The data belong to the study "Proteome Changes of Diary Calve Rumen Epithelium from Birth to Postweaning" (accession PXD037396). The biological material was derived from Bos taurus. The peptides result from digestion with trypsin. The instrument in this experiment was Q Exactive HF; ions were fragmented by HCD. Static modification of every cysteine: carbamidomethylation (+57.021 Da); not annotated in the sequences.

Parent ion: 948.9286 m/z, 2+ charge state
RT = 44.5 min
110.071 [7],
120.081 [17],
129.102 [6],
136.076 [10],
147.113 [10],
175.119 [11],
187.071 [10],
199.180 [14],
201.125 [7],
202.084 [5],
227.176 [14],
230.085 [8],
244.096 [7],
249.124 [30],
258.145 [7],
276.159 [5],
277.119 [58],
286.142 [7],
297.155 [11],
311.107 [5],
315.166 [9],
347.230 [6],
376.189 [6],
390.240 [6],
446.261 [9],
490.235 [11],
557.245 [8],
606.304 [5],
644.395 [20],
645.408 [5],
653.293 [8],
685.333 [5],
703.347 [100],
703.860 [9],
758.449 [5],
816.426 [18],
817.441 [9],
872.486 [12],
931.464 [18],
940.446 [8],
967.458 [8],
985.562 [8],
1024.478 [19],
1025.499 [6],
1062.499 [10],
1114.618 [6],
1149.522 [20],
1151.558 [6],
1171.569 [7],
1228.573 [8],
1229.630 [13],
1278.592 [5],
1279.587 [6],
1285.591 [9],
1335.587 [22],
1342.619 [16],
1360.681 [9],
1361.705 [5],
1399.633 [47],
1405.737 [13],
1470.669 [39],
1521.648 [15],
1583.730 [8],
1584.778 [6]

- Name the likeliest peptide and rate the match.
  FEVGEGESMDLPCGLEK (0.90)

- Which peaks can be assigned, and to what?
  120.081 [imm. F] | 129.102 [y1-H2O] | 147.113 [y1] | 187.071 [internal GE] | 249.124 [a2] | 258.145 [y2-H2O] | 276.159 [y2] | 277.119 [b2] | 286.142 [internal EVG] | 376.189 [b3] | 446.261 [y4] | 685.333 [y6-H2O] | 703.347 [y6] | 816.426 [y7] | 931.464 [y8] | 1062.499 [y9] | 1149.522 [y10] | 1278.592 [y11] | 1279.587 [y11 isotope] | 1335.587 [y12] | 1521.648 [y14]
Probable co-eluting peptide: GGSLLAGGGGFGGGSLYGGGGSR/2 at m/z 949.46, with 175.119 [y1] | 202.084 [b3] | 315.166 [b4] | 490.235 [y6] | 967.458 [y11] | 1024.478 [y12] | 1228.573 [y14] | 1285.591 [y15] | 1342.619 [y16] | 1399.633 [y17] | 1470.669 [y18]